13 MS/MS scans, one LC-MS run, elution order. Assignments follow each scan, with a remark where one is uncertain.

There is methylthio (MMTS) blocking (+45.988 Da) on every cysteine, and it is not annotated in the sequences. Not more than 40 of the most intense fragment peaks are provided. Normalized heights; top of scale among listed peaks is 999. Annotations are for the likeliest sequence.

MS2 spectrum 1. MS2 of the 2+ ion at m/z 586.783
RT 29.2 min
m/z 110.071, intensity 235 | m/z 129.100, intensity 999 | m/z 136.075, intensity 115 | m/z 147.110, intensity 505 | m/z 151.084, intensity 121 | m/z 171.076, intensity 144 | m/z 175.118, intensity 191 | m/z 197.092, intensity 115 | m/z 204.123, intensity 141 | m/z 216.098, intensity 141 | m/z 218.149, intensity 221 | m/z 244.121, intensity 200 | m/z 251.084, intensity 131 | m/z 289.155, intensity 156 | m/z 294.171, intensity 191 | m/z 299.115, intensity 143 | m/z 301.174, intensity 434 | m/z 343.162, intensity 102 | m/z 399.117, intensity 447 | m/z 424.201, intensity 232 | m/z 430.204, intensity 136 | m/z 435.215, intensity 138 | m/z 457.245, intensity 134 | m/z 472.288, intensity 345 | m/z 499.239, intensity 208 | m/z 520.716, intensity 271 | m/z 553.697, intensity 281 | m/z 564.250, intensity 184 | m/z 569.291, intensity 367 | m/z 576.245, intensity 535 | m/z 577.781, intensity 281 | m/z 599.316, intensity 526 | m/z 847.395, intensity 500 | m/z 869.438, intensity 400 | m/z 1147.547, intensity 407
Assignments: none
Putative peptide: unassigned
Measured neutral mass: 1171.551 Da

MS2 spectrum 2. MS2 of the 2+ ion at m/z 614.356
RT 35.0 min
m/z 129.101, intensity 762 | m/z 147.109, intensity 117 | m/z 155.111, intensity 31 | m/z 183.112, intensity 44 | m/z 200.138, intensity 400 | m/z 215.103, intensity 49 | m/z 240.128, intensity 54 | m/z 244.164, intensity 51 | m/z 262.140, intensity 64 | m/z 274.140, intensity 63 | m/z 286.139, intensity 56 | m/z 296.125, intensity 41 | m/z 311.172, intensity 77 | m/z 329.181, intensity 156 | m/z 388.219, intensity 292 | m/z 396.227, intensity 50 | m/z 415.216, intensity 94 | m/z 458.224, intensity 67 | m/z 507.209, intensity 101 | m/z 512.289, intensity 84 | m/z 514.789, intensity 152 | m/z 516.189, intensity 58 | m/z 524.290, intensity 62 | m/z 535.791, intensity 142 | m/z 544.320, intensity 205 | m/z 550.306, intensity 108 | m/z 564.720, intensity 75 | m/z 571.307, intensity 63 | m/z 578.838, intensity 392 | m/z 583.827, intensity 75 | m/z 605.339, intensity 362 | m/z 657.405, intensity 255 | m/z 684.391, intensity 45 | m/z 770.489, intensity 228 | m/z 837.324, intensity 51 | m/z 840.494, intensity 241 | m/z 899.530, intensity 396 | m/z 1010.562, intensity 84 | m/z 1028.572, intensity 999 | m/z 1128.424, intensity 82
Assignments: none
Putative peptide: unassigned
Measured neutral mass: 1226.697 Da

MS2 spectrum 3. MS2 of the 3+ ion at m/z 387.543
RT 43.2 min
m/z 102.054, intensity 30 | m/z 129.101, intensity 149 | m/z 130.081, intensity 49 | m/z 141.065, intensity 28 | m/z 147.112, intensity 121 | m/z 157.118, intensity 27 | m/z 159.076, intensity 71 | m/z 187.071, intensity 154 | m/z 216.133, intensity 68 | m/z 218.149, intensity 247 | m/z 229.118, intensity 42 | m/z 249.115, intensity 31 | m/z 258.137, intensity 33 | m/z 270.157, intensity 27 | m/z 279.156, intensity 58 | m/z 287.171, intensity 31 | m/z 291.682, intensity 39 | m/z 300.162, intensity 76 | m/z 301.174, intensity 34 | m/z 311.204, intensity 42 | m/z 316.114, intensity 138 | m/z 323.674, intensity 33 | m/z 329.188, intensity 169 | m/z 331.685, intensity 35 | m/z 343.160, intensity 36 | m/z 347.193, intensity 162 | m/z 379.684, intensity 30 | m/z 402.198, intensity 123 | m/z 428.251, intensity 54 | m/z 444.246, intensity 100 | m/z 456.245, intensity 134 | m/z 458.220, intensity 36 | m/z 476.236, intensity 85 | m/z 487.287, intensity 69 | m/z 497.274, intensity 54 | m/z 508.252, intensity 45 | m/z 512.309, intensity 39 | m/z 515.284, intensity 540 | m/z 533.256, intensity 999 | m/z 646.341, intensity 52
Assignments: 147.112: y1 | 218.149: y2 | 347.193: y3 | 476.236: y4 | 533.256: y5 | 646.341: y6 | 323.674: y6 2+ | 216.133: b2 | 444.246: b4 | 515.284: b5 | 129.101: y1-H2O | 458.220: y4-H2O | 311.204: b3-H2O | 497.274: b5-H2O | 487.287: a5 | 159.076: int. DA-CO | 187.071: int. DA | 229.118: int. ID | 316.114: int. GEE | 428.251: int. KIDA | 102.054: imm. E
Putative peptide: SKIDALGEEAK
Estimated confidence: confident
Molecular formula: C49H85N13O19; Measured neutral mass: 1159.607 Da; Residues the ladder does not order: S1-K2, I3-D4

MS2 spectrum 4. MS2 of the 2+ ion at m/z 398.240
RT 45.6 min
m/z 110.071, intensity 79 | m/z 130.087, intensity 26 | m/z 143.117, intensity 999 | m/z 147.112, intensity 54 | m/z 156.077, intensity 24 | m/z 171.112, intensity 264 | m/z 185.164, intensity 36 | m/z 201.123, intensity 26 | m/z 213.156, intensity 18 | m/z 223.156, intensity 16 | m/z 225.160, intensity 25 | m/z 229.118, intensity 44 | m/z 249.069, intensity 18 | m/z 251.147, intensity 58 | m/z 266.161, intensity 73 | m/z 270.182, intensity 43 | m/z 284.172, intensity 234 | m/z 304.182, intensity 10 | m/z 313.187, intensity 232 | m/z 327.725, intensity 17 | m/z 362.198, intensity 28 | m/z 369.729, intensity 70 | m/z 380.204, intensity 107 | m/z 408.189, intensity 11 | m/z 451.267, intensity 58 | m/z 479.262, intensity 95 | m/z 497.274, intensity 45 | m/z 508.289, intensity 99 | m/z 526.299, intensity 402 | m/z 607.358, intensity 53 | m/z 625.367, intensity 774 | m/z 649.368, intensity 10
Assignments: 147.112: y1 | 284.172: y2 | 526.299: y4 | 625.367: y5 | 313.187: y5 2+ | 369.729: y6 2+ | 171.112: b2 | 270.182: b3 | 649.368: b6 | 130.087: y1-NH3 | 266.161: y2-H2O | 508.289: y4-H2O | 607.358: y5-H2O | 304.182: y5-H2O 2+ | 143.117: a2 | 201.123: int. VE-CO | 229.118: int. VE | 479.262: int. VELH | 110.071: imm. H
Putative peptide: GLVELHK
Estimated confidence: likely
Measured neutral mass: 794.465 Da

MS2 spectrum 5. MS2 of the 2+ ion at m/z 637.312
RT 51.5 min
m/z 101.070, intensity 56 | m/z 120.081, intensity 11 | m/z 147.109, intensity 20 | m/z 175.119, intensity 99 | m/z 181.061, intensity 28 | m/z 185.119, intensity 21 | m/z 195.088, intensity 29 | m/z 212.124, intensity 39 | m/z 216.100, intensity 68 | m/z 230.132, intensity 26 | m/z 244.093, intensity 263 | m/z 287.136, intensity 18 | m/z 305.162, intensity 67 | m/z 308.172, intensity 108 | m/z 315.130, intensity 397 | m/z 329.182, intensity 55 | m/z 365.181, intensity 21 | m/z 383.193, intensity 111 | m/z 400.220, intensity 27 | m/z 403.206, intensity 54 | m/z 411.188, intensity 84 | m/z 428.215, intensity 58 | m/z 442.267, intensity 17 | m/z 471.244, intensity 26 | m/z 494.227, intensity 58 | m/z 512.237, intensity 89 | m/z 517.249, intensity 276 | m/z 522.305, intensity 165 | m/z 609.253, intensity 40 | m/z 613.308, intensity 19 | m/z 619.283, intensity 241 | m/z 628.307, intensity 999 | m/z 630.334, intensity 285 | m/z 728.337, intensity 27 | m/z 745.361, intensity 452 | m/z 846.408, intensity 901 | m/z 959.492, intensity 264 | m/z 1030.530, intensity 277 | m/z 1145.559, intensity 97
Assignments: none
Putative peptide: no reliable match
Measured neutral mass: 1272.609 Da

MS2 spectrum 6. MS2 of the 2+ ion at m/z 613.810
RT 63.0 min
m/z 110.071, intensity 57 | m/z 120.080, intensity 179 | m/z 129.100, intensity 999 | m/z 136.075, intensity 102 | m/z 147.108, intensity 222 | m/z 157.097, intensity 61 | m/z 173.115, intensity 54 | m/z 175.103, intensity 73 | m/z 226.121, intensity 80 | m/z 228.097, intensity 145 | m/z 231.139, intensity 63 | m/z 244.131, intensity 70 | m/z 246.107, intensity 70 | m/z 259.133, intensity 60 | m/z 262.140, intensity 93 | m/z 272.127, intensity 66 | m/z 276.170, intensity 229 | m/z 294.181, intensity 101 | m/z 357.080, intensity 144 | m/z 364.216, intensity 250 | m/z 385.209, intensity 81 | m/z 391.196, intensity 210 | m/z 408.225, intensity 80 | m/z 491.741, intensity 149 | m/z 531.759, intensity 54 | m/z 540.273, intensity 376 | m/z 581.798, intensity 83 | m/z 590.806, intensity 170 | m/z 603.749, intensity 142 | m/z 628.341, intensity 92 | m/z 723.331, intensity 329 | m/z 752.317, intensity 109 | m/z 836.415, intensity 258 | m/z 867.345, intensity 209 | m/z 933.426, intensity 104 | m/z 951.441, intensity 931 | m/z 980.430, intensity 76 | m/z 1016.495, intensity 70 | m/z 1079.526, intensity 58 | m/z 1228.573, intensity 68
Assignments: 294.181: y2 | 408.225: y3 | 723.331: y6 | 836.415: y7 | 951.441: y8 | 1079.526: y9 | 540.273: y9 2+ | 276.170: b2 | 391.196: b3 | 933.426: b8 | 244.131: int. KD | 120.080: imm. F
Putative peptide: FKDLGEENFK
Estimated confidence: probable
Molecular formula: C56H83N13O18; Measured neutral mass: 1225.605 Da; Residues the ladder does not order: G5-E7, F9-K10

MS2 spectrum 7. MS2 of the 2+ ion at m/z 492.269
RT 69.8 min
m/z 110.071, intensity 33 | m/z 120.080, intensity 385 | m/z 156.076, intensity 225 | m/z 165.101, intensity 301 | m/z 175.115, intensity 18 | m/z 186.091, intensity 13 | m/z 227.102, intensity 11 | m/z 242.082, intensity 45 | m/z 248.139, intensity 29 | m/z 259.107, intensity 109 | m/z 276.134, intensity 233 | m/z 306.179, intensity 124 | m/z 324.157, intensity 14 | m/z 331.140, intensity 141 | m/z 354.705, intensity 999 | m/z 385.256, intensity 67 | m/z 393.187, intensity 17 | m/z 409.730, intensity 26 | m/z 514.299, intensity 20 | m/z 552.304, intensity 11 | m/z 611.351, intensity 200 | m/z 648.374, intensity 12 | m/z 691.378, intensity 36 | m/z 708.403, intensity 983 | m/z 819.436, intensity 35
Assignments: 385.256: y3 | 514.299: y4 | 611.351: y5 | 306.179: y5 2+ | 708.403: y6 | 354.705: y6 2+ | 276.134: b2 | 691.378: y6-NH3 | 819.436: y7-NH3 | 409.730: y7-H2O 2+ | 259.107: b2-NH3 | 248.139: a2 | 227.102: int. PE | 324.157: int. PPE | 120.080: imm. F
Putative peptide: FQPPEPIR
Estimated confidence: probable
Molecular formula: C46H70N12O12; Measured neutral mass: 982.523 Da; Residues the ladder does not order: F1-Q2, P6-R8

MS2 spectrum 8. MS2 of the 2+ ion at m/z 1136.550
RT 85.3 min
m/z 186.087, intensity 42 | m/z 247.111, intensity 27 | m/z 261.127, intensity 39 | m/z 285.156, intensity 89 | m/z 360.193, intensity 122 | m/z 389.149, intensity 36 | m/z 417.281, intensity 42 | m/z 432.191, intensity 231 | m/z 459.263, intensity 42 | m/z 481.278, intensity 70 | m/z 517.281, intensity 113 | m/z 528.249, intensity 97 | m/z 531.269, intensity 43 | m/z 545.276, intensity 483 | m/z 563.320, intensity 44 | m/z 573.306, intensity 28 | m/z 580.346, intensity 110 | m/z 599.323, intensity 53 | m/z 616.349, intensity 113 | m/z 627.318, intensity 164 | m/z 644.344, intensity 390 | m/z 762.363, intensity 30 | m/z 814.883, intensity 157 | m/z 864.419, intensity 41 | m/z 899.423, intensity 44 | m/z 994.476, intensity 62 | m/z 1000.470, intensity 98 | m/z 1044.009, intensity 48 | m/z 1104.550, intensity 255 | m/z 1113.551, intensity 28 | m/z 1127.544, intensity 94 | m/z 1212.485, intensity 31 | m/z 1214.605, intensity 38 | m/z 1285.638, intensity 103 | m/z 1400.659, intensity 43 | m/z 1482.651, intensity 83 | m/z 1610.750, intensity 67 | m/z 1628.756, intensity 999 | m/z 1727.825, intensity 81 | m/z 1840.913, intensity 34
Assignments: 417.281: y4 | 762.363: y7 | 899.423: y8 | 1000.470: y9 | 1113.551: y10 | 1214.605: y11 | 1285.638: y12 | 1400.659: y13 | 1628.756: y15 | 814.883: y15 2+ | 1727.825: y16 | 864.419: y16 2+ | 1840.913: y17 | 994.476: y18 2+ | 1044.009: y19 2+ | 186.087: b2 | 285.156: b3 | 432.191: b4 | 545.276: b5 | 644.344: b6 | 1610.750: y15-H2O | 481.278: b5-CH4SO | 528.249: b5-NH3 | 580.346: b6-CH4SO | 627.318: b6-NH3 | 517.281: a5 | 616.349: a6 | 1104.550: precursor-CH4SO 2+ | 1127.544: precursor-H2O 2+ | 247.111: int. VM(+15.99) | 261.127: int. M(+15.99)L | 360.193: int. VM(+15.99)L | 459.263: int. VM(+15.99)LV
Putative peptide: ANVM(+15.99)LVPMDATITHDDDAAKK
Estimated confidence: confident
Molecular formula: C95H158N26O34S2; Measured neutral mass: 2271.085 Da; Residues the ladder does not order: A1-N2, P7-M8, A18-K21

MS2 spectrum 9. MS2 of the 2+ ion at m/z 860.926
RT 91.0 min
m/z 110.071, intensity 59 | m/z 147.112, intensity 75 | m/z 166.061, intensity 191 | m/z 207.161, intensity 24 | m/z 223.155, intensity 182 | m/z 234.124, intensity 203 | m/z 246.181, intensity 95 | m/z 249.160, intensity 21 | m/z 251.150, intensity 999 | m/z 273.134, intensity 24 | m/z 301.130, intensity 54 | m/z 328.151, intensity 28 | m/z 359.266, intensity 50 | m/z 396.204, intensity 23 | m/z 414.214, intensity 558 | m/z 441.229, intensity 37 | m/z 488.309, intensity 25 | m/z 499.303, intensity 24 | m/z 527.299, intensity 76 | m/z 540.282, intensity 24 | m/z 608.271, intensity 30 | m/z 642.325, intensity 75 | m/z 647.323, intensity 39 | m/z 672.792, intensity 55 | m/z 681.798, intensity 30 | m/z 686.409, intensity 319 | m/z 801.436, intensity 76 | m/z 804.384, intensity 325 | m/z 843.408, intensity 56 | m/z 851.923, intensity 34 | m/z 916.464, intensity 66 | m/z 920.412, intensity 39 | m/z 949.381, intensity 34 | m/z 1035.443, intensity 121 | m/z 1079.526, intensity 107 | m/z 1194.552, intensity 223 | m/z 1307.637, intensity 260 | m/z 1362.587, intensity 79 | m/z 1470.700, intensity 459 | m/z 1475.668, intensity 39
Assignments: 147.112: y1 | 246.181: y2 | 1194.552: y10 | 1307.637: y11 | 301.130: b2 | 414.214: b3 | 527.299: b4 | 1475.668: b12 | 396.204: b3-H2O | 273.134: a2 | 499.303: a4 | 851.923: precursor-H2O 2+ | 110.071: imm. H
Putative peptide: HYLIEEKLCENGVK
Estimated confidence: likely
Measured neutral mass: 1719.837 Da

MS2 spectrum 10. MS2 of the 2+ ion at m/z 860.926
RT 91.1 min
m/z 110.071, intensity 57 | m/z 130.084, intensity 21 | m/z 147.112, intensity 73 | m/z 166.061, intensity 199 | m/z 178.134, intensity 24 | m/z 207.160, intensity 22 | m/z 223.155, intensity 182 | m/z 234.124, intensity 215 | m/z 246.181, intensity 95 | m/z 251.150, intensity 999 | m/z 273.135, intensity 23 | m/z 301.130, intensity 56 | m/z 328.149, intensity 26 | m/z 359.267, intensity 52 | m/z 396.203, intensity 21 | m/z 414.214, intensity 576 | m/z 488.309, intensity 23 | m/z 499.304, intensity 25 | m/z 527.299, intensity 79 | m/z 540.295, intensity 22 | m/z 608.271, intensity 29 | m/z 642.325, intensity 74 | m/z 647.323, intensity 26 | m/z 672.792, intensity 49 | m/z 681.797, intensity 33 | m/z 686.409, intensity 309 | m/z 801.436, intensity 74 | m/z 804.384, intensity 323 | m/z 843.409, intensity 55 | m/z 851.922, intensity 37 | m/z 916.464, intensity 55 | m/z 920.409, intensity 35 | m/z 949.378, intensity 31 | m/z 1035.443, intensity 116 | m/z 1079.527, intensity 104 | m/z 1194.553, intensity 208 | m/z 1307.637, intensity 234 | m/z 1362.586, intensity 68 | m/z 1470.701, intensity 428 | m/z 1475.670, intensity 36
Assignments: 147.112: y1 | 246.181: y2 | 1194.553: y10 | 1307.637: y11 | 301.130: b2 | 414.214: b3 | 527.299: b4 | 1475.670: b12 | 396.203: b3-H2O | 273.135: a2 | 499.304: a4 | 851.922: precursor-H2O 2+ | 110.071: imm. H
Putative peptide: HYLIEEKLCENGVK
Estimated confidence: likely
Measured neutral mass: 1719.837 Da

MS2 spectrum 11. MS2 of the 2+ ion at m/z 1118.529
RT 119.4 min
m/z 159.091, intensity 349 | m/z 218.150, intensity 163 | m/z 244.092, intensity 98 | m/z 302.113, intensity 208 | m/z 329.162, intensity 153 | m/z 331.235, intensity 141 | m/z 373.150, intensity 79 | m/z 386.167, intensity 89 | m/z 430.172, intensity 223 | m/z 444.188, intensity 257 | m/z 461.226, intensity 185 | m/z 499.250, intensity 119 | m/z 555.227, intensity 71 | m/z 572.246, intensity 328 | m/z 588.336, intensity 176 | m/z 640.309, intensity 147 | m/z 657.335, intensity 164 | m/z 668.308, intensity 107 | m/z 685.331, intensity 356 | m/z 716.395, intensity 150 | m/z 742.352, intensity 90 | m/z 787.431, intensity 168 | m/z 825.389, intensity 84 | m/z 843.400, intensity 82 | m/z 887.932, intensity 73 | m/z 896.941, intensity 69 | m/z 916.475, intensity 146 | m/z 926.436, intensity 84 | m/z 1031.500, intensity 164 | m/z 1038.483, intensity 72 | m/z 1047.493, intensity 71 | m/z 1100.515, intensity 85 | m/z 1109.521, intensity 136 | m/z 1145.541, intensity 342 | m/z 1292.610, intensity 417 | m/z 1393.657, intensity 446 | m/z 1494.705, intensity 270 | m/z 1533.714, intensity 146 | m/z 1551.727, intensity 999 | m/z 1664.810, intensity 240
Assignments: none
Putative peptide: not identified
Measured neutral mass: 2235.043 Da

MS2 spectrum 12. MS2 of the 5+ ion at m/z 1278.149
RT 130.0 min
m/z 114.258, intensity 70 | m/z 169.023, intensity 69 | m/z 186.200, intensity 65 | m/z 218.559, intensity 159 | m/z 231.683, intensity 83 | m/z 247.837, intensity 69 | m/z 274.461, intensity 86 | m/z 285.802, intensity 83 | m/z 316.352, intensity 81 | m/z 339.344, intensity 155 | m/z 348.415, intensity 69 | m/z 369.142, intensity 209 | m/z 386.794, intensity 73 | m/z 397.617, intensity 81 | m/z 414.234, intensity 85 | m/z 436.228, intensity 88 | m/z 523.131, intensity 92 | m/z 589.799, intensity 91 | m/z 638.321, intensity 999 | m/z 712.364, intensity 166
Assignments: none
Putative peptide: unknown
Measured neutral mass: 6385.709 Da

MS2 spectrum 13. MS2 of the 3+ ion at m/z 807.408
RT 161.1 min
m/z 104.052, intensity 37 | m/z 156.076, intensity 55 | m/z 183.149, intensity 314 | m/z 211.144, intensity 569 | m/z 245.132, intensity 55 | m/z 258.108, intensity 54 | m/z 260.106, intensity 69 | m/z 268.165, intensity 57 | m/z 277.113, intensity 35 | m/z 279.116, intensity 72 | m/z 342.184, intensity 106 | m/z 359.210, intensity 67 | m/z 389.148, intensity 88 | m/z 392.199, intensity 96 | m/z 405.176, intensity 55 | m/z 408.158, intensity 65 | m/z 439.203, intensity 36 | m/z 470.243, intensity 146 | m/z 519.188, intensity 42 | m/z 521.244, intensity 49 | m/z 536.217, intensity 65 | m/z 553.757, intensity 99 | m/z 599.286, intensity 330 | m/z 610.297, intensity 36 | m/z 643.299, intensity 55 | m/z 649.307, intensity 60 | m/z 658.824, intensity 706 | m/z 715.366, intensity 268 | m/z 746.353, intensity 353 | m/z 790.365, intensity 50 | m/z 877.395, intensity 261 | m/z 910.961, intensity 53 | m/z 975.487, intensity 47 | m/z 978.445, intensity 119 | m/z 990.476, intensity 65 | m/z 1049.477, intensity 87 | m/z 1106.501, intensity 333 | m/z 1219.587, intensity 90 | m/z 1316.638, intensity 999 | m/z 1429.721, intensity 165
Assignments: none
Putative peptide: unidentified
Measured neutral mass: 2419.202 Da

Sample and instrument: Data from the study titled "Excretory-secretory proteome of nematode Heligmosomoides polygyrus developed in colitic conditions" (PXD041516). Origin (species): Heligmosomoides polygyrus bakeri. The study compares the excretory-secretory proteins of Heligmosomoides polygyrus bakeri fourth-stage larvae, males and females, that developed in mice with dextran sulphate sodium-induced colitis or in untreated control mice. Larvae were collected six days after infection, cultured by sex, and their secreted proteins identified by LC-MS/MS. L4 larvae collected 6 days post infection, cultured in vitro by sex; excretory-secretory proteins trypsin digested; LC-MS/MS on LTQ Orbitrap Elite (HCD); Mascot search against NCBInr Nematoda. Proteolysis: trypsin. Instrument | LTQ Orbitrap Elite.